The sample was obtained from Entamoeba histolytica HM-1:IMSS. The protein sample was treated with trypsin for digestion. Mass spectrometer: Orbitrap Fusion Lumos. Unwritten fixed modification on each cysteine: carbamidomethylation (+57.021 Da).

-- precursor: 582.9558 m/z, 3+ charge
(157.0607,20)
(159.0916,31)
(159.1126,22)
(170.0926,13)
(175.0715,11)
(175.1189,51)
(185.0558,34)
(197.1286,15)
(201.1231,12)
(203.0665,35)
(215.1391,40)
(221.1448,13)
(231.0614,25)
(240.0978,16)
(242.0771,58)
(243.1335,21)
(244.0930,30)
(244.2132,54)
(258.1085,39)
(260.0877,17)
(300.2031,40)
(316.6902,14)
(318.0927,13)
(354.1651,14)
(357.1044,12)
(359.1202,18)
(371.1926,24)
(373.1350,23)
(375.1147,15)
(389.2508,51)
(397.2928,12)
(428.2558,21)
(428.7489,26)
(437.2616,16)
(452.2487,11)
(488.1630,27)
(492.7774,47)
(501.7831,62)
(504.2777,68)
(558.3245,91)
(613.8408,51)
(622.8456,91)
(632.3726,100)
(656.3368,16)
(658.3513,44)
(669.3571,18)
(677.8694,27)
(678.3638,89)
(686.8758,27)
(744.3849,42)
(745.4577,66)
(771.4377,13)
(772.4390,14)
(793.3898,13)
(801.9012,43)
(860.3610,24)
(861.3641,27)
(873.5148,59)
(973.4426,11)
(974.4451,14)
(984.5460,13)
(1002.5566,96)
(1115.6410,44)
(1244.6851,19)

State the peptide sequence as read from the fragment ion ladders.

Since the precursor at m/z 582.9558 has charge 3+, its neutral mass is 1745.846 Da.

Here is the y series, read from the C-terminus and starting from water plus a proton (19.018):
y1 175.1189: +156.1011 = R
y3 389.2508: +214.1319 = a mass that would fit L/I + T
y4 504.2777: +115.0269 = D
y5 632.3726: +128.0949 = K
y6 745.4577: +113.0851 = L/I
y7 873.5148: +128.0571 = Q
y8 1002.5566: +129.0418 = E
y9 1115.6410: +113.0844 = L/I
y10 1244.6851: +129.0441 = E
What remains between the final y ion and the whole peptide (MH+)? 502.17 = a gap of unknown composition

Reading from the N-terminal end, the b series starts at a proton (1.007):
b ion 260.0877: +259.0804 = a mass that would fit C(+57.02) + V, or M + Q
b ion 375.1147: +115.0270 = D

From b 375.1147, y 1244.6851 and the neutral mass: 128.06 = Q

Partial sequence: [gap 259.0804]DQELEQLKD[gap 214.1319]R. Mass does not tell L from I, so L stands for either.

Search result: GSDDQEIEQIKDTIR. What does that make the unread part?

Gap 259.0804 -> GSD (259.080)
Gap 214.1319 -> TI (214.132)
Whole peptide: calculated 1745.843 Da, measured 1745.846.

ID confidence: 99%
Matched peaks:
- 175.0715: internal-SD-CO
- 175.1189: y1
- 185.0558: internal-SD-H2O
- 197.1286: internal-TI-H2O
- 203.0665: internal-SD
- 215.1391: internal-TI
- 231.0614: internal-DD
- 240.0978: internal-QE-H2O
- 242.0771: b3-H2O
- 243.1335: internal-EI
- 244.0930: internal-DQ
- 258.1085: internal-QE
- 260.0877: b3
- 316.6902: y5 2+
- 318.0927: internal-SDD
- 357.1044: b4-H2O
- 359.1202: internal-DDQ
- 371.1926: internal-QEI
- 373.1350: internal-DQE
- 375.1147: b4
- 389.2508: y3
- 428.2558: y7-H2O 2+
- 428.7489: y7-NH3 2+
- 437.2616: y7 2+
- 488.1630: internal-DDQE
- 492.7774: y8-H2O 2+
- 501.7831: y8 2+
- 504.2777: y4
- 558.3245: y9 2+
- 613.8408: y10-H2O 2+
- 622.8456: y10 2+
- 632.3726: y5
- 677.8694: y11-H2O 2+
- 678.3638: y11-NH3 2+
- 686.8758: y11 2+
- 744.3849: y12 2+
- 745.4577: y6
- 793.3898: y13-NH3 2+
- 801.9012: y13 2+
- 873.5148: y7
- 984.5460: y8-H2O
- 1002.5566: y8
- 1115.6410: y9
- 1244.6851: y10